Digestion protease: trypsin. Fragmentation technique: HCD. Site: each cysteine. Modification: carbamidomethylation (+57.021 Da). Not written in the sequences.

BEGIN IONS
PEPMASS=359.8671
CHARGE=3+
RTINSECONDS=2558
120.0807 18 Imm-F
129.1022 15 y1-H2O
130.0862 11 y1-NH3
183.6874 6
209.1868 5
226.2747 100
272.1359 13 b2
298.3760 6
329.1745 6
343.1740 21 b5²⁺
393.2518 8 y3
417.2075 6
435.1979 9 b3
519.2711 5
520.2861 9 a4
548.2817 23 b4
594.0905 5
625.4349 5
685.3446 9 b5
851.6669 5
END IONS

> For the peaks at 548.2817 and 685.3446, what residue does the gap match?
A difference of 137.0629 is observed; it matches histidine (H), residue mass 137.0589.

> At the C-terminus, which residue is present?
K (lysine).

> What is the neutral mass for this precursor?
1076.579 Da = 3 × (m/z − 1.00728).

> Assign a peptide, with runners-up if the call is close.
RDYLHFVK
ID confidence: 99%
Close rivals: n/a